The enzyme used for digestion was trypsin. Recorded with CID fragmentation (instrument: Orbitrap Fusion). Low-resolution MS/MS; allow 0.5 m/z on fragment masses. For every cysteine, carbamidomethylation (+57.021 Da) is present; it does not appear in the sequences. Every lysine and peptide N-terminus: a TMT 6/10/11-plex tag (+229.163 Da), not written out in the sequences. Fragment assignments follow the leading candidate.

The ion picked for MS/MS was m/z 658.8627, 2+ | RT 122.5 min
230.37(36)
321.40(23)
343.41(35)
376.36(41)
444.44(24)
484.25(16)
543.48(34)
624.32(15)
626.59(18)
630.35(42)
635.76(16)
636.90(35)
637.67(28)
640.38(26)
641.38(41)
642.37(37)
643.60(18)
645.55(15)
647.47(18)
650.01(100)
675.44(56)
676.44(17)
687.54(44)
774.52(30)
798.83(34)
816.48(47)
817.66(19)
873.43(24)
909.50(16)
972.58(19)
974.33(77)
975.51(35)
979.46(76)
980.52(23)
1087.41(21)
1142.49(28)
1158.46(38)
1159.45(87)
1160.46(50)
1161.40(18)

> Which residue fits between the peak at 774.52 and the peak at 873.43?
Observed difference: 98.91. Matching residue: valine (V). Residue mass: 99.07.

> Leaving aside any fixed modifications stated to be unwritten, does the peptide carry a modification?
No, none.

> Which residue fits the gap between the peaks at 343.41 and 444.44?
The spacing of 101.03 matches threonine (T), whose residue mass is 101.05.

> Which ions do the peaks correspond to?
| m/z | ion |
|---|---|
| 343.41 | b1 |
| 444.44 | b2 |
| 484.25 | y3-NH3 |
| 543.48 | b3 |
| 630.35 | b4 |
| 650.01 | prec-H2O 2+ |
| 687.54 | y4 |
| 774.52 | y5 |
| 816.48 | b5 |
| 817.66 | b5 M+1 |
| 873.43 | y6 |
| 974.33 | y7 |
| 975.51 | y7 M+1 |
| 979.46 | b6 |
| 980.52 | b6 M+1 |
| 1142.49 | b7 |

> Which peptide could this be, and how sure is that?
LTVSWYYR (99%)

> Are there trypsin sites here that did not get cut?
No missed cleavages.

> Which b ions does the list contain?
b1, b2, b3, b4, b5, b6 and b7.

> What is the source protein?
Prostaglandin F2 receptor negative regulator (Ptgfrn, Q9WV91), residues 443 to 450.

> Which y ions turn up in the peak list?
y4, y5, y6 and y7.